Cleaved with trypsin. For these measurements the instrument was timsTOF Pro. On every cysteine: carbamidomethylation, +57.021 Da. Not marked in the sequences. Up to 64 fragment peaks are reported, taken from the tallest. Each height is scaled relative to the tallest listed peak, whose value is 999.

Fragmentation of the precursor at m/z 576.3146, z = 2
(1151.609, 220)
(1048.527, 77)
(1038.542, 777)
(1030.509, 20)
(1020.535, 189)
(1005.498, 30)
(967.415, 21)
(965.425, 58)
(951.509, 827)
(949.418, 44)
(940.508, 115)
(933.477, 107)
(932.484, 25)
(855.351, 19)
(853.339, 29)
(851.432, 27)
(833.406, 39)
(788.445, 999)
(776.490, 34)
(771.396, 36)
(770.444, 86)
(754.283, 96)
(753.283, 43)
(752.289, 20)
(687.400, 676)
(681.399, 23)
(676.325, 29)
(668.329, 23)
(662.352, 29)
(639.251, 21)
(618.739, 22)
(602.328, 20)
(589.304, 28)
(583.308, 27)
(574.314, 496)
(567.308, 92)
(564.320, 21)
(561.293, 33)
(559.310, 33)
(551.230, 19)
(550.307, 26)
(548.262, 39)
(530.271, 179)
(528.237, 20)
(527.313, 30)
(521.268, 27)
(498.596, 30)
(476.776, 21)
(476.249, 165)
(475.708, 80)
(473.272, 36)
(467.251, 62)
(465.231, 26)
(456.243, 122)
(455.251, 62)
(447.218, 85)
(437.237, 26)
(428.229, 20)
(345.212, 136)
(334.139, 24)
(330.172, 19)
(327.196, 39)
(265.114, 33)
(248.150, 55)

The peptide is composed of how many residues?
A total of 10 residues.

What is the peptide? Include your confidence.
LSYTITQPTK (confident, 99%)

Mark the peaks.
  788.45 y(7)+
  951.51 y(8)+
  1038.54 y(9)+
  687.40 y(6)+
  574.31 y(5)+
  1020.54 y(9)-H2O+
  345.21 y(3)+
  456.24 y(4)-NH3+
  567.31 parent-H2O++
  770.44 y(7)-H2O+
  447.22 b(4)-H2O+
  467.25 y(8)-H2O++
  327.20 y(3)-H2O+
  473.27 y(4)+
  437.24 a(4)+
  465.23 b(4)+